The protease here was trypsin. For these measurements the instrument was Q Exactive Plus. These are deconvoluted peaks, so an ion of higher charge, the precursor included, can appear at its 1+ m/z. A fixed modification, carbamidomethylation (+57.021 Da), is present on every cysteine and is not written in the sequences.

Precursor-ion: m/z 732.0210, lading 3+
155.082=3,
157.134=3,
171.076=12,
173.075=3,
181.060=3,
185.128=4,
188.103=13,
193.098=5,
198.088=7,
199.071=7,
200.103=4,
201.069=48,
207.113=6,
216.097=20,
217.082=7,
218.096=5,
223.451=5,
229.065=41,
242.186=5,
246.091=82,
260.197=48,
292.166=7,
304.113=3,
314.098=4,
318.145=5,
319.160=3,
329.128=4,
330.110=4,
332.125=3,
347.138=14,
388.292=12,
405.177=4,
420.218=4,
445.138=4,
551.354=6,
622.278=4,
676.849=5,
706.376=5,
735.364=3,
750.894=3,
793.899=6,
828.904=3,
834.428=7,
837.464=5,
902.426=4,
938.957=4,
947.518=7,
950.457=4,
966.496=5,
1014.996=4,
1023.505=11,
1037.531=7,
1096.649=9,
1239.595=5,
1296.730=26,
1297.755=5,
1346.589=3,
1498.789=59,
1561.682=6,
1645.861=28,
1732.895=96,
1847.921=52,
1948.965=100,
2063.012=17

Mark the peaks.
188.10 (internal-NT-CO); 198.09 (internal-NT-H2O); 199.07 (internal-TD-H2O); 216.10 (internal-NT); 217.08 (internal-TD); 218.10 (a2); 229.07 (b2-NH3); 242.19 (y2-H2O); 246.09 (b2); 260.20 (y2); 292.17 (internal-YK); 304.11 (internal-TDS); 329.13 (b3-H2O); 330.11 (b3-NH3); 347.14 (b3); 388.29 (y3); 445.14 (b4-NH3); 551.35 (y4); 706.38 (y11(2+)); 1096.65 (y8); 1296.73 (y10); 1498.79 (y12); 1645.86 (y13); 1732.90 (y14); 1847.92 (y15); 1948.97 (y16); 2063.01 (y17)

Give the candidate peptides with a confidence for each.
MNTDSFSDAEIREFYKLK (confidence 0.99)

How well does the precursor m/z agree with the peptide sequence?
The deviation from the calculated m/z of 732.0210 is 0.0 ppm.